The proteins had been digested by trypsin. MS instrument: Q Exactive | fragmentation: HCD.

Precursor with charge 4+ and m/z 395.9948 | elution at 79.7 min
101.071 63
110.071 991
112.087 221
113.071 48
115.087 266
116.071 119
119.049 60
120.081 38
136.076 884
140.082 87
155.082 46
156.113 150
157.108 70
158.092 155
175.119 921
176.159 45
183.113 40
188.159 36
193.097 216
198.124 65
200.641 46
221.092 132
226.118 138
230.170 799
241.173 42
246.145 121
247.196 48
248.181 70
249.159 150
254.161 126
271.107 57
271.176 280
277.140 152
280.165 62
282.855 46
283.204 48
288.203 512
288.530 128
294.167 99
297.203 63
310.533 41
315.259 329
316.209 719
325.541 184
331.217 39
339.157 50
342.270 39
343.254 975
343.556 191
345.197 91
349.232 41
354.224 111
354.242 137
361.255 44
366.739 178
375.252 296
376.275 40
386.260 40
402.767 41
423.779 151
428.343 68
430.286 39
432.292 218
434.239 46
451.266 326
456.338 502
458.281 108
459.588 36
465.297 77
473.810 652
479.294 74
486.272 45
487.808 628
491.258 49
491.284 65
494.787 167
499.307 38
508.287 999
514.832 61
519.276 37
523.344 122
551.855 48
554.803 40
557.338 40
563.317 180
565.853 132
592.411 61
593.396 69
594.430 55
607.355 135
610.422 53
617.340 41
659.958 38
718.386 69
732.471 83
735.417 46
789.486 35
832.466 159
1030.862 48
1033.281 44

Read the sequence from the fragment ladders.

Given a precursor m/z of 395.9948 and a charge of 4+, the neutral mass equals 1579.950 Da.

Reading the y ions from the C-terminus, with water plus a proton (19.018) as the start:
y1 175.119: +156.101 = R
y2 288.203: +113.084 = L/I
y3 451.266: +163.063 = Y
y4 508.287: +57.021 = G
y5 607.355: +99.068 = V
y6 735.417: +128.062 = Q
y7 832.466: +97.049 = P
From the last y ion to the intact peptide (MH+): 748.49 = a stretch of undetermined residues

b series, reading in from the N-terminus, initial value a proton (1.007):
b1 343.254: +342.247 = L/I with the terminal +229.16
b2 456.338: +113.084 = L/I
b3 593.396: +137.058 = H

The complement of y 832.466 lies 156.10 from b 593.396: R

Record: peptide (tmt)-LLHRPQVGYIR, matched; mass 1579.951 Da, calculated. These steps cannot tell L from I.

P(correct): 99%
Fragment matches: {"101.071": "Imm-Q", "110.071": "Imm-H", "112.087": "Imm-R-17", "136.076": "Imm-Y", "157.108": "y1-18", "158.092": "y1-17", "175.119": "y1", "193.097": "internal GY-28", "198.124": "internal PQ-28", "221.092": "internal GY", "226.118": "internal PQ", "230.170": "tag ion", "254.161": "internal RP", "271.176": "y2-17", "282.855": "b5^3", "288.203": "y2", "294.167": "internal HR", "297.203": "b3^2", "315.259": "a1", "325.541": "b6^3", "343.254": "b1", "366.739": "b4-17^2", "375.252": "b4^2", "423.779": "b5^2", "428.343": "a2", "434.239": "y3-17", "451.266": "y3", "456.338": "b2", "479.294": "b6-17^2", "486.272": "y8-17^2", "487.808": "b6^2", "491.258": "y4-17", "494.787": "y8^2", "508.287": "y4", "519.276": "internal HRPQ", "554.803": "y9-17^2", "557.338": "b8-17^2", "563.317": "y9^2", "565.853": "b8^2", "593.396": "b3", "607.355": "y5", "718.386": "y6-17", "732.471": "b4-17", "735.417": "y6", "832.466": "y7"}